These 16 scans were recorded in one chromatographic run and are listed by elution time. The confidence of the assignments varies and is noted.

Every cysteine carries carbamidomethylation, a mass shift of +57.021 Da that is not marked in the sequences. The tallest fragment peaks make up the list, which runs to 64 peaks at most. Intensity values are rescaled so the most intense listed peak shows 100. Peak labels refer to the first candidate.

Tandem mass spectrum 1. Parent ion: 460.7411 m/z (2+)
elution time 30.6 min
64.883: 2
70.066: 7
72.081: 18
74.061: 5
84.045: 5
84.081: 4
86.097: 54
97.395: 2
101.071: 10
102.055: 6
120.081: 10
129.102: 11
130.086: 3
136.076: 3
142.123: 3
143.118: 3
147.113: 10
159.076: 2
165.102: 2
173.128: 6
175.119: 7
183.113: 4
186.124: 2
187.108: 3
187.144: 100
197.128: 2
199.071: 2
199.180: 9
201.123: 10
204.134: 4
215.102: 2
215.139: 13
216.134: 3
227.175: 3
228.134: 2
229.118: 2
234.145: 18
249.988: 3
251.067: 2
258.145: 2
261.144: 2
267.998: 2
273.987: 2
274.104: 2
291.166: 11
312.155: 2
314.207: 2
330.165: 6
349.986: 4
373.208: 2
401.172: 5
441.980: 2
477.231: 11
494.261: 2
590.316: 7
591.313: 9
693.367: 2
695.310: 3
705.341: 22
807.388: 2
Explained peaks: 147.113 y1+ +K, 204.134 y2+ +G, 291.166 y3+ +S, 477.231 y5+ +GE, 590.316 y6+ +I, 705.341 y7+ +D, 215.139 b2+ +TI, 330.165 b3+ +D, 129.102 y1-H2O+, 130.086 y1-NH3+, 186.124 y2-H2O+, 187.108 y2-NH3+, 197.128 b2-H2O+, 312.155 b3-H2O+, 74.061 a1+, 187.144 a2+, 201.123 internal ID-CO, 229.118 internal ID, 274.104 internal GES, 84.045 imm. E-H2O, 84.081 imm. K-NH3, 86.097 imm. L/I, 102.055 imm. E
Hits:
* TIDIGESGK with an M+1 precursor | 99%
Matched intensity: 64%; Backbone bonds with an ion: 6 of 8; Protein's organism: Porites lobata

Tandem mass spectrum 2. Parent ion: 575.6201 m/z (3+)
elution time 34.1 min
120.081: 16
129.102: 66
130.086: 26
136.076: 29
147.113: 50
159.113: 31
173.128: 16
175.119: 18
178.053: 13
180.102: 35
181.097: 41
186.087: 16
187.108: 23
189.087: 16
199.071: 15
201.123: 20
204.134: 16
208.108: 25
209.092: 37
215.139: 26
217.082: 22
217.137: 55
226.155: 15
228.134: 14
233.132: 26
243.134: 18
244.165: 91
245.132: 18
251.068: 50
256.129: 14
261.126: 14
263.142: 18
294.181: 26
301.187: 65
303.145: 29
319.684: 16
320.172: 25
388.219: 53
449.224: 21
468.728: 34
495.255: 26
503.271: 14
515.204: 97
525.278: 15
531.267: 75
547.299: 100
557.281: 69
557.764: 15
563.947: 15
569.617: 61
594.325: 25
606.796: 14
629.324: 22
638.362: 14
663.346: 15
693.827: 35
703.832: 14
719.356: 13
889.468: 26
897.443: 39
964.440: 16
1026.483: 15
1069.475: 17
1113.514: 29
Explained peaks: nothing assigned
Hits: no confident match

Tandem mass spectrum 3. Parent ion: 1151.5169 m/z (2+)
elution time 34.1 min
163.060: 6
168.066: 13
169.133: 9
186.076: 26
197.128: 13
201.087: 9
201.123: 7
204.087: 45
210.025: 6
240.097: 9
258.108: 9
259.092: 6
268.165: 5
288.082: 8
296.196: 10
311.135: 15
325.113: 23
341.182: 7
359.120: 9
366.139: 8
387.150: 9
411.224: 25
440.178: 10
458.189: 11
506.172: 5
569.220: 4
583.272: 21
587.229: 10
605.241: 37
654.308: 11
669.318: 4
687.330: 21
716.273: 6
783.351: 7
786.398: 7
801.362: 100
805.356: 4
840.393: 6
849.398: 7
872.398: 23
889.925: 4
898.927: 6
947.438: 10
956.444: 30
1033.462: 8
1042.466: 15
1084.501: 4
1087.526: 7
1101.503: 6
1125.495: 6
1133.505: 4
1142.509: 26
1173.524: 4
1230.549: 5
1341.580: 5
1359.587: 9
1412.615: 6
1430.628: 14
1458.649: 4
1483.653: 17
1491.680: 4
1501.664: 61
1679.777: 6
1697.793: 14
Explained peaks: 506.172 y5+, 605.241 y6+ +V, 801.362 y8+ +PV, 872.398 y9+ +A, 1458.649 y14+, 258.108 b2+ +EQ, 458.189 b4+ +AE, 587.229 b5+ +E, 716.273 b6+ +E, 1101.503 b9+ +KKE, 1230.549 b10+ +E, 1359.587 b11+ +E, 1430.628 b12+ +A, 1501.664 b13+ +A, 1697.793 b15+ +PV, 849.398 b15++, 898.927 b16++ +V, 956.444 b17++ +N(+0.98), 1042.466 b19++ +GD, 201.087 y2-H2O+, 783.351 y8-H2O+, 240.097 b2-H2O+, 311.135 b3-H2O+, 440.178 b4-H2O+, 569.220 b5-H2O+, 1341.580 b11-H2O+, 1412.615 b12-H2O+, 1483.653 b13-H2O+, 1679.777 b15-H2O+, 840.393 b15-H2O++, 889.925 b16-H2O++, 947.438 b17-H2O++, 1033.462 b19-H2O++, 1142.509 prec-H2O++, 169.133 internal PV-CO, 197.128 internal PV, 259.092 internal EE, 268.165 internal APV, 288.082 internal N(+0.98)GD, 296.196 internal PVV, 359.120 internal N(+0.98)GDA, 387.150 internal VN(+0.98)GD, 411.224 internal PVVN(+0.98), 583.272 internal PVVN(+0.98)GD
Hits:
* EQAEEEKKEEEAAPVVN(+0.98)GDAE | 99%
Matched intensity: 74%; Backbone bonds with an ion: 14 of 20; Protein's organism: Porites lobata

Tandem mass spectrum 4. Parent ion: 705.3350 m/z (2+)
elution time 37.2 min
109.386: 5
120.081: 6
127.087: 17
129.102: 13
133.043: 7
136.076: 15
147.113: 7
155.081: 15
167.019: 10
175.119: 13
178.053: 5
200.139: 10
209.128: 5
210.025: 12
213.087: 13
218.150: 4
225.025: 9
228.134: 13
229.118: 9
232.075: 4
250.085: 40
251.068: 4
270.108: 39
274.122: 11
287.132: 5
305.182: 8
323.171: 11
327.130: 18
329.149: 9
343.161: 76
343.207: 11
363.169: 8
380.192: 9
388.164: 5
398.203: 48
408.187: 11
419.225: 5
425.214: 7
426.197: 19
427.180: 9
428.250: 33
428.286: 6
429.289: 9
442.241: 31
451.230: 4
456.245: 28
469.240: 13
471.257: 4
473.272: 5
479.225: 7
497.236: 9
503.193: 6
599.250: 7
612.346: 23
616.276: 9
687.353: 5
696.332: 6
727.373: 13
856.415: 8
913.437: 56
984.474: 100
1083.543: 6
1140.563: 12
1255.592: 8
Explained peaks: 175.119 y1+ +R, 442.241 y4+ +P(+15.99)GP, 612.346 y6+ +GL, 727.373 y7+ +D, 856.415 y8+ +E, 913.437 y9+ +G, 984.474 y10+ +A, 1083.543 y11+ +V, 1140.563 y12+ +G, 1255.592 y13+ +D, 155.081 b2+ +GP, 270.108 b3+ +D, 327.130 b4+ +G, 426.197 b5+ +V, 497.236 b6+ +A, 425.214 y4-NH3+, 408.187 b5-H2O+, 479.225 b6-H2O+, 127.087 a2+, 398.203 a5+, 469.240 a6+, 696.332 prec-H2O++, 213.087 internal PD, 228.134 internal GVA, 343.161 internal DGVA
Hits:
* GPDGVAGEDGLP(+15.99)GPR | 70%

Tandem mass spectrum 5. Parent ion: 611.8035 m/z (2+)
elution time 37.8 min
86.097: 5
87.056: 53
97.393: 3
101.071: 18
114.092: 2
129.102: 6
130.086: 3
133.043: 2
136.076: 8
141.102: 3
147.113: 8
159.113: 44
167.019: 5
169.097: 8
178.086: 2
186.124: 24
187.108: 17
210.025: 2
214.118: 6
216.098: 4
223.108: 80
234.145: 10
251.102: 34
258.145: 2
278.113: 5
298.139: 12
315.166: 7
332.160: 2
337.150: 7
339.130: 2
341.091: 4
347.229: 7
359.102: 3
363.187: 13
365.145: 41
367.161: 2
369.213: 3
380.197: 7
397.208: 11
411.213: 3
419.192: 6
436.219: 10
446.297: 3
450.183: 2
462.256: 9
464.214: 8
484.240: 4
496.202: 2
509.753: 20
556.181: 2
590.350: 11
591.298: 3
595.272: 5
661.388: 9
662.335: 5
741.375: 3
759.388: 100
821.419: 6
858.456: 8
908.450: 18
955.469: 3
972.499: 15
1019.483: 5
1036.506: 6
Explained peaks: nothing assigned
Hits: unknown

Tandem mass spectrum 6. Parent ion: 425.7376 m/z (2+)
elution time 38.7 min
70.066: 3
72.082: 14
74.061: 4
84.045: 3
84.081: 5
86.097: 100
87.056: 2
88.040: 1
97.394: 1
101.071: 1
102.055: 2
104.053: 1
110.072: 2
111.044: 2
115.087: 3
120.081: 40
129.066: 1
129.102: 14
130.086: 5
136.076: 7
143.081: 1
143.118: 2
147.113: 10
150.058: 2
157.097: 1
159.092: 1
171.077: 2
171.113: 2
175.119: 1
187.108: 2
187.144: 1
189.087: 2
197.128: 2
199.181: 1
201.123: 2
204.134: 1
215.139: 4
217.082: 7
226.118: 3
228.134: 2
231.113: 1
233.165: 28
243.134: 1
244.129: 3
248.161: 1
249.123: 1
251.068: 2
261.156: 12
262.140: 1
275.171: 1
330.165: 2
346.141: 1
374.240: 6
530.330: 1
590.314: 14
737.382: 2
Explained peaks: 147.113 y1+ +K, 374.240 y3+ +IN, 737.382 y6+ +FSE, 261.156 b2+ +LF, 590.314 b5+ +SEI, 129.102 y1-H2O+, 130.086 y1-NH3+, 244.129 y2-NH3+, 233.165 a2+, 189.087 internal SE-CO, 215.139 internal EI-CO, 217.082 internal SE, 228.134 internal IN, 243.134 internal EI, 330.165 internal SEI, 84.045 imm. E-H2O, 84.081 imm. K-NH3, 86.097 imm. L/I, 87.056 imm. N, 102.055 imm. E, 120.081 imm. F
Hits:
* LFSEINK | 90%
Matched intensity: 77%; Backbone bonds with an ion: 5 of 6; Protein's organism: Porites lobata; Termini: one end was not made by the enzyme

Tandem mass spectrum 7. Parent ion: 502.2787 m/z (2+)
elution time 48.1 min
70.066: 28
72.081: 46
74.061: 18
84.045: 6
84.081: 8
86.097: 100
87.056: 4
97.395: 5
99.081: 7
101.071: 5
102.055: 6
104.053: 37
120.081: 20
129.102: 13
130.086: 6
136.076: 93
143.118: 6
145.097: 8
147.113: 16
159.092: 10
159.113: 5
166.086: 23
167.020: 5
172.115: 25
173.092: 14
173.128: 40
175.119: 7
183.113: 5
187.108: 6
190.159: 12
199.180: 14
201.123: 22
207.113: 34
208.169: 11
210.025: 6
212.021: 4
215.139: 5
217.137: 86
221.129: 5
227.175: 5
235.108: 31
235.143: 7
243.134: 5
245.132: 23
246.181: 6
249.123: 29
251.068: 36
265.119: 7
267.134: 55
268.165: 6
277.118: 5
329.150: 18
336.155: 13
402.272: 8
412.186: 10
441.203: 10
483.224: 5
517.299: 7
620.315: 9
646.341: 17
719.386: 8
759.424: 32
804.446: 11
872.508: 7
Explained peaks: 147.113 y1+ +K, 246.181 y2+ +V, 402.272 y4+ +GV, 517.299 y5+ +D, 646.341 y6+ +E, 759.424 y7+ +I, 872.508 y8+ +L, 245.132 b2+ +ML, 129.102 y1-H2O+, 130.086 y1-NH3+, 217.137 a2+, 72.081 imm. V, 84.045 imm. E-H2O, 84.081 imm. K-NH3, 86.097 imm. L/I, 102.055 imm. E, 104.053 imm. M
Hits:
* MLIEDGVVK | 98%
Matched intensity: 37%; Backbone bonds with an ion: 7 of 8; Protein's organism: Porites lobata; Termini: one end was not made by the enzyme

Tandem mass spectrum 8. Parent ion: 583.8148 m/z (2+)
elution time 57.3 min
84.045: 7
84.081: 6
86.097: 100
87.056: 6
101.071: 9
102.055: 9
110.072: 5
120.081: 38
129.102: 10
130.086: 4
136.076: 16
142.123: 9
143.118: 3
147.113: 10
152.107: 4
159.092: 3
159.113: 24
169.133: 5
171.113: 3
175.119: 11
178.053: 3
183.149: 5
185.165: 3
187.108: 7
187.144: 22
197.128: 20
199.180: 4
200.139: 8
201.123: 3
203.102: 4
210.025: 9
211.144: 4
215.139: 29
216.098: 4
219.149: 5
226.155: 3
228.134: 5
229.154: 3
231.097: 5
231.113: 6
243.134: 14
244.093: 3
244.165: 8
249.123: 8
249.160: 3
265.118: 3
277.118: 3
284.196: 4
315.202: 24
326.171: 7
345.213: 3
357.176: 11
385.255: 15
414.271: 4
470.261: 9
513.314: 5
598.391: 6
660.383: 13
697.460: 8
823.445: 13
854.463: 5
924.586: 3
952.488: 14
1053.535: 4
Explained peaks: 175.119 y1+ +R, 385.255 y3+ +PL, 513.314 y4+ +Q, 660.383 y5+ +F, 823.445 y6+ +Y, 952.488 y7+ +E, 1053.535 y8+ +T, 215.139 b2+ +LT, 197.128 b2-H2O+, 326.171 b3-H2O+, 187.144 a2+, 183.149 internal PL-CO, 203.102 internal TE-CO, 211.144 internal PL, 231.097 internal TE, 84.045 imm. E-H2O, 86.097 imm. L/I, 101.071 imm. Q, 102.055 imm. E, 120.081 imm. F, 136.076 imm. Y
Hits:
* LTEYFQPLR | 99%
Matched intensity: 56%; Backbone bonds with an ion: 7 of 8; Termini: one end was not made by the enzyme

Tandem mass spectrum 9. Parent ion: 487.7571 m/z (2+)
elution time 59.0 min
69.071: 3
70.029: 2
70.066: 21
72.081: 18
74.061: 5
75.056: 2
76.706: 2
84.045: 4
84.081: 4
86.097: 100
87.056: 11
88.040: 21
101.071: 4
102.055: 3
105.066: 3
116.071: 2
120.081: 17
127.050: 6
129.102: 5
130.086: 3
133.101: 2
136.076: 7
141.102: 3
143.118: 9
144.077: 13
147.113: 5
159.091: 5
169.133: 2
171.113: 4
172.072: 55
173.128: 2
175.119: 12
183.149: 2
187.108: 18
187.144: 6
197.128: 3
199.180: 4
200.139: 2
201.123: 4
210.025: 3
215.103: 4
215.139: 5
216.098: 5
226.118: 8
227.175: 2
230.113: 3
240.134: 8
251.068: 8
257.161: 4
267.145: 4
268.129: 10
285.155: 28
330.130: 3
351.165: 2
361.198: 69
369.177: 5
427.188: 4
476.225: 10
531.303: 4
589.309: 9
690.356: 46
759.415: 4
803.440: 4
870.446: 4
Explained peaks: 175.119 y1+ +R, 361.198 y2+ +W, 476.225 y3+ +D, 589.309 y4+ +L, 690.356 y5+ +T, 803.440 y6+ +I, 172.072 b2+ +NG, 285.155 b3+ +I, 267.145 b3-H2O+, 268.129 b3-NH3+, 369.177 b4-NH3+, 87.056 a1+, 144.077 a2+, 257.161 a3+, 143.118 internal GI-CO, 171.113 internal GI, 187.144 internal IT-CO, 197.128 internal IT-H2O, 215.139 internal IT, 74.061 imm. T, 86.097 imm. L/I, 88.040 imm. D, 159.091 imm. W
Hits:
* NGITLDWR | 99%
Matched intensity: 67%; Backbone bonds with an ion: 6 of 7; Protein's organism: Porites lobata; Termini: one end was not made by the enzyme

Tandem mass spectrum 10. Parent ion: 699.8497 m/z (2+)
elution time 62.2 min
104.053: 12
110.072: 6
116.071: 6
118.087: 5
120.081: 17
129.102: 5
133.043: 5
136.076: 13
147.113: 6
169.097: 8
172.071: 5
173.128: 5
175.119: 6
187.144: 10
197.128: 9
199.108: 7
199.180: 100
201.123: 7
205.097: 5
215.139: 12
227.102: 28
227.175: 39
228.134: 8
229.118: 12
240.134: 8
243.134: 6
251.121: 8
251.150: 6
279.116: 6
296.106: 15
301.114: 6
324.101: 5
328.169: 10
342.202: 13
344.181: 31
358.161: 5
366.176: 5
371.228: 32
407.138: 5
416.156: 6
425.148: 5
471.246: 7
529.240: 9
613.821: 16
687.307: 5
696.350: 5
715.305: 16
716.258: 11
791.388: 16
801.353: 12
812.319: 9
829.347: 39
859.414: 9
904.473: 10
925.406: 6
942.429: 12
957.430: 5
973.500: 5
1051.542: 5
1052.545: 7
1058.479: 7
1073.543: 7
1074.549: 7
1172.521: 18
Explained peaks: 118.087 y1+ +V, 344.181 y3+ +PE, 1058.479 y9+, 1172.521 y10+ +N, 227.175 b2+ +IL, 942.429 b8+, 229.118 y2-H2O+, 925.406 b8-NH3+, 199.180 a2+, 301.114 internal NGE, 366.176 internal DHL, 416.156 internal YDH, 529.240 internal YDHL, 110.072 imm. H, 136.076 imm. Y
Hits:
* ILNGEYDHLPEV | 80%

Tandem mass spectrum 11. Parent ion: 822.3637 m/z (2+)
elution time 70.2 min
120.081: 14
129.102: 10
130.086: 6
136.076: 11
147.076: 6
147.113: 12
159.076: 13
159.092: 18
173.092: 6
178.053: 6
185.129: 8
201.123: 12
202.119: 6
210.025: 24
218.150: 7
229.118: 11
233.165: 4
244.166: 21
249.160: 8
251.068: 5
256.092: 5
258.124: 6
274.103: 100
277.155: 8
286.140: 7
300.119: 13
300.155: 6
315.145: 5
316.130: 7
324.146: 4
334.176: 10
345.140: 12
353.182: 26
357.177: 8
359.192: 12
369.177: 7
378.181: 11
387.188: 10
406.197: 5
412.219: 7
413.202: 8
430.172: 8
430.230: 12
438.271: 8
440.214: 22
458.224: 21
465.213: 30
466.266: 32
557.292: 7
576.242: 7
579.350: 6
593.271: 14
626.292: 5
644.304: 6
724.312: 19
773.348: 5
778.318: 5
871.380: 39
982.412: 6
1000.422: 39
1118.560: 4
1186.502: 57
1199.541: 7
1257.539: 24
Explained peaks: nothing assigned
Hits: unidentified

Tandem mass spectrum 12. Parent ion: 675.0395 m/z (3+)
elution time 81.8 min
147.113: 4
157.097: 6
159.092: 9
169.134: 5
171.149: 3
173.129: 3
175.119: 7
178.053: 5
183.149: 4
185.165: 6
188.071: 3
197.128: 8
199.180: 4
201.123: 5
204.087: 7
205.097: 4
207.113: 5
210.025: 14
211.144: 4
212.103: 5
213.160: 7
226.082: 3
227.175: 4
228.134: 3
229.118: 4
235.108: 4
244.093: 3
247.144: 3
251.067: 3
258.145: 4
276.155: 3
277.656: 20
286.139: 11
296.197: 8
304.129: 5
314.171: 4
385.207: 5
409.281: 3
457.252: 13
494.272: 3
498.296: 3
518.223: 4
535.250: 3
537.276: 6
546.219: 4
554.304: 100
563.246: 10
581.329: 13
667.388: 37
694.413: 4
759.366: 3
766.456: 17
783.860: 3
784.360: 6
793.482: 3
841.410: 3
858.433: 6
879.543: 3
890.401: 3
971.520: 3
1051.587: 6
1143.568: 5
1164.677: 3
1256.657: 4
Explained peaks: 175.119 y1+ +R, 457.252 y4+ +PNA, 554.304 y5+ +P, 277.656 y5++, 667.388 y6+ +L, 766.456 y7+ +V, 879.543 y8+ +L, 1051.587 y10+ +GD, 1164.677 y11+ +L, 157.097 b2+ +GV, 286.139 b3+ +E, 563.246 b5+ +NY, 759.366 b7+ +PV, 858.433 b8+ +V, 971.520 b9+ +L, 1143.568 b11+ +GD, 1256.657 b12+ +L, 537.276 y5-NH3+, 546.219 b5-NH3+, 841.410 b8-NH3+, 258.145 a3+, 535.250 a5+, 169.134 internal PV-CO, 183.149 internal LP-CO, 185.165 internal VL-CO, 197.128 internal PV, 201.123 internal VE-CO, 211.144 internal LP, 212.103 internal PN, 213.160 internal VL, 226.082 internal EN-H2O, 229.118 internal VE, 244.093 internal EN, 296.197 internal PVV, 385.207 internal VLGD, 409.281 internal PVVL, 581.329 internal PVVLGD
Hits:
* GVENYPVVLGDLVLPPNAR with an M+1 precursor | 99%
Matched intensity: 75%; Backbone bonds with an ion: 12 of 18

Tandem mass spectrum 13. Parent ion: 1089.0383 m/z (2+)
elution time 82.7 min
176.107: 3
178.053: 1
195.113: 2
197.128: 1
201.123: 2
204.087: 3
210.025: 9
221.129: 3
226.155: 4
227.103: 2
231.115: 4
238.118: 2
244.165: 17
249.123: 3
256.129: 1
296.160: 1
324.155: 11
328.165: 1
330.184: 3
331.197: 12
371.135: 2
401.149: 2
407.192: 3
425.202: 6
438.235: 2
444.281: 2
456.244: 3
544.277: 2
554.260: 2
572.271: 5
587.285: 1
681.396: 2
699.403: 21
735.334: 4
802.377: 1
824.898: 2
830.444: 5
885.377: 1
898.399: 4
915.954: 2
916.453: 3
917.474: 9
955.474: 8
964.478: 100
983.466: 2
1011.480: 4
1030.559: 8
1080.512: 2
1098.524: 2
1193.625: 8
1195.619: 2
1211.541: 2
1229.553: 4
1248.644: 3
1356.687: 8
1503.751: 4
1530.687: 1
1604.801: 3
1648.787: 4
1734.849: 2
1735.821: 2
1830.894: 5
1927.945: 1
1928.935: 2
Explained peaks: 244.165 y2+ +PK, 331.197 y3+ +S, 444.281 y4+ +L, 699.403 y7+ +PGT, 830.444 y8+ +M, 917.474 y9+ +S, 1030.559 y10+ +L, 1193.625 y11+ +Y, 1356.687 y12+ +Y, 1503.751 y13+ +F, 1604.801 y14+ +T, 1830.894 y16+ +PE, 915.954 y16++, 1927.945 y17+ +P, 964.478 y17++, 249.123 b2+ +FT, 572.271 b5+ +PPE, 226.155 y2-H2O+, 681.396 y7-H2O+, 955.474 y17-H2O++, 231.115 b2-H2O+, 328.165 b3-H2O+, 554.260 b5-H2O+, 802.377 b7-H2O+, 221.129 a2+, 544.277 a5+, 195.113 internal PP, 201.123 internal LS, 227.103 internal PE, 238.118 internal PGT-H2O, 256.129 internal PGT, 296.160 internal TPP, 324.155 internal PPE, 425.202 internal TPPE, 456.244 internal PGTLS, 587.285 internal FYYL, 735.334 internal PPETFY, 916.453 y16++ M+1, 1928.935 y17+ M+1
Hits:
* FTPPETFYYLSMPGTLSPK with an M+1 precursor | 99%
Matched intensity: 81%; Backbone bonds with an ion: 13 of 18; Protein's organism: Porites lobata

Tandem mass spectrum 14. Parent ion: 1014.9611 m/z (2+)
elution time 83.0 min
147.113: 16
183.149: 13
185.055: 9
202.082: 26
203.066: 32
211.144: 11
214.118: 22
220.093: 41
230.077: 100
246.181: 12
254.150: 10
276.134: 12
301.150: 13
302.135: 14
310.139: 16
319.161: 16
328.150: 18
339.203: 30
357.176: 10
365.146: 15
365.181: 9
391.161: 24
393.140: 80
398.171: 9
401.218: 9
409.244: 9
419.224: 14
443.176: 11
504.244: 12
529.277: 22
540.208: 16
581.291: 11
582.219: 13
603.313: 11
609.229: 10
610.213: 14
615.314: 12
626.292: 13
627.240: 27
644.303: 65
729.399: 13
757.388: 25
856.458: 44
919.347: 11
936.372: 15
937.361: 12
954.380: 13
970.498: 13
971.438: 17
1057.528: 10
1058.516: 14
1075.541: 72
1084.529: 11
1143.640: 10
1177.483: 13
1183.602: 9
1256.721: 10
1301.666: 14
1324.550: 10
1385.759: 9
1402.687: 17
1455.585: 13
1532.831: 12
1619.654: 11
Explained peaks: 220.093 y2+ +NS, 319.161 y3+ +V, 1075.541 y10+, 1402.687 y13+ +PTE, 230.077 b2+ +DN, 393.140 b3+ +Y, 540.208 b4+ +F, 627.240 b5+ +S, 954.380 b8+ +PTE, 203.066 y2-NH3+, 301.150 y3-H2O+, 302.135 y3-NH3+, 1057.528 y10-H2O+, 1058.516 y10-NH3+, 609.229 b5-H2O+, 610.213 b5-NH3+, 936.372 b8-H2O+, 937.361 b8-NH3+, 202.082 a2+, 365.146 a3+, 214.118 internal VN, 254.150 internal PGV, 276.134 internal FQ, 310.139 internal PTE-H2O, 328.150 internal PTE, 357.176 internal QDI, 391.161 internal FQD, 398.171 internal YFS, 401.218 internal PGVF, 504.244 internal FQDI, 529.277 internal PGVFQ, 581.291 internal PTEPGV, 644.303 internal PGVFQD
Hits:
* DNYFSPTEPGVFQDIVNS | 90%
Matched intensity: 65%; Backbone bonds with an ion: 7 of 17; Protein's organism: Porites lobata; Termini: one end was not made by the enzyme

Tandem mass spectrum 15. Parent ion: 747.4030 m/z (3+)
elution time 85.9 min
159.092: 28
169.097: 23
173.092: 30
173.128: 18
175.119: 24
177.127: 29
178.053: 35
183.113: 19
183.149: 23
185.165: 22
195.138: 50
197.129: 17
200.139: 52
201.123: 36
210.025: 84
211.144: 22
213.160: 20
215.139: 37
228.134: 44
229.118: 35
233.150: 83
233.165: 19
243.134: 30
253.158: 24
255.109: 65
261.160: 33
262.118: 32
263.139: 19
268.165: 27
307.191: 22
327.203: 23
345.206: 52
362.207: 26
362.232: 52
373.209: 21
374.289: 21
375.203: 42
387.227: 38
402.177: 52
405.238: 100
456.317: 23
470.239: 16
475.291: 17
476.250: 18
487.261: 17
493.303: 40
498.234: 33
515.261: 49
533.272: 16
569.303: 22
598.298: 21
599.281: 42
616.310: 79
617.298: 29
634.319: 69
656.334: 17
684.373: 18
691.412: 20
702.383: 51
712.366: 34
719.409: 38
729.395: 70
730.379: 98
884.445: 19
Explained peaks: 569.303 y5+, 656.334 y6+ +S, 884.445 y8+ +DL, 228.134 b2+ +NL, 327.203 b3+ +V, 200.139 a2+
Hits:
* NLVTIMQAGINTVDLSPNPNK with an M+1 precursor | 65%

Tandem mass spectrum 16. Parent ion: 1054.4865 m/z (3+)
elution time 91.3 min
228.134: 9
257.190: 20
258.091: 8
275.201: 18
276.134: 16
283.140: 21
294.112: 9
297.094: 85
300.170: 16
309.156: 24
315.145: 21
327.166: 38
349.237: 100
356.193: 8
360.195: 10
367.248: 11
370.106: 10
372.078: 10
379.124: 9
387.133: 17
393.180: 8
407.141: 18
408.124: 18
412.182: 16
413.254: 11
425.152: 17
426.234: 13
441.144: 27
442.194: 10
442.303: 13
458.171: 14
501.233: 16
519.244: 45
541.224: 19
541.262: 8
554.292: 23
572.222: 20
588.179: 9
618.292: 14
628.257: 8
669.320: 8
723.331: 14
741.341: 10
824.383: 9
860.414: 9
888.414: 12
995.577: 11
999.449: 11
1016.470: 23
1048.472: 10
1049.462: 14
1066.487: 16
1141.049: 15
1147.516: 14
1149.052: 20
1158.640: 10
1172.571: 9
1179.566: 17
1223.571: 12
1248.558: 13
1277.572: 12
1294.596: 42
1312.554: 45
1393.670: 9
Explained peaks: 297.094 y2+ +M(+15.99)M, 425.152 y3+ +Q, 572.222 y4+ +F, 1312.554 y11+, 824.383 b7+, 1066.487 b10+ +GNA, 1179.566 b11+ +L, 1294.596 b12+ +D, 407.141 y3-H2O+, 408.124 y3-NH3+, 1248.558 y11-CH4SO+, 413.254 b4-H2O+, 1048.472 b10-H2O+, 1049.462 b10-NH3+, 1277.572 b12-NH3+, 283.140 internal QPG, 309.156 internal PTQ-H2O, 327.166 internal PTQ, 356.193 internal QVQ, 412.182 internal PGQE, 426.234 internal PTQV, 442.194 internal DPTQ, 541.224 internal PGQEE, 554.292 internal PTQVQ, 628.257 internal PGQEES
Hits:
* ILGFDDYGNALDPTQVQPGQEESLFQM(+15.99)M with an M+2 precursor | 65%
* ILGFDDYGNALDPTQVQPGQEESLFQMM(+15.99) with an M+2 precursor | 25%
The peaks do not settle the modification site.
Protein's organism: Porites lobata

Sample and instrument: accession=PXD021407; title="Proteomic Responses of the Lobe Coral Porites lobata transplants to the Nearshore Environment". The biological material was derived from Porites lobata. Reciprocal transplant experiment with lobe coral colonies from a polluted nearshore site and a less polluted offshore site, testing whether the populations are locally adapted. Fragments of three colonies per population were back- or cross-transplanted for 30 days (4 origin-by-site treatments) and the coral host proteome was compared. Recorded for this sample: material: coral fragment; extract: host S9 post-mitochondrial protein fraction, tryptic digest. Digestion was done with trypsin. The mass spectrometer used was Q Exactive, with HCD as the fragmentation method.